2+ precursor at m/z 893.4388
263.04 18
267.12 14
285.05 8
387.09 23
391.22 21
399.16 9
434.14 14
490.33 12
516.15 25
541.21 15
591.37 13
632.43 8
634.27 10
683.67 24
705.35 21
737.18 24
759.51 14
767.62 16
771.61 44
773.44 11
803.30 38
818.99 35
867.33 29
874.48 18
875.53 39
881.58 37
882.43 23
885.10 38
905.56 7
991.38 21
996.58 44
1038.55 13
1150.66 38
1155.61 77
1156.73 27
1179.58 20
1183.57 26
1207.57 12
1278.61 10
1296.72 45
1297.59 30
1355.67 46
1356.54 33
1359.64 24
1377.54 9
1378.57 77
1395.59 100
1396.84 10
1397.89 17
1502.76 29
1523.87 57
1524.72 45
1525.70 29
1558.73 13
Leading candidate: VQGFEAGTDDYIVKPF
Estimated confidence: 99%
Alternative assignments: none found
Error: +0.5 ppm; Matched intensity: 35%; Bonds covered: 8 of 15; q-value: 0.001; Precursor neutral mass: 1784.863 Da; Cleavage: one end was not made by the enzyme; Order taken from the database: V1-Q2, G3-A6, G7-T8, D10-Y11, P15-F16
Annotation:
1395.59 → b13
1523.87 → b14
1296.72 → b12
1524.72 → b14 iso1
996.58 → y8
881.58 → y7
1297.59 → b12 iso1
1183.57 → b11
882.43 → y7 iso1
391.22 → y3
267.12 → b3-18
1558.73 → y14
490.33 → y4
773.44 → b8-17
1278.61 → b12-18
632.43 → b6
905.56 → b9

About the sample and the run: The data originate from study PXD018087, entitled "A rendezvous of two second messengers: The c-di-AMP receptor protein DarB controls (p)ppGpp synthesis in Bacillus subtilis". The biological source of the sample is Bacillus subtilis subsp. subtilis str. 168. Sample conditions: strain: 168; material: affinity pull-down eluate; extract: SDS-PAGE gel band, in-gel trypsin digest. Digestion: trypsin. Dissociation method: CID. Fragment masses are of low resolution, good to about 0.5 m/z.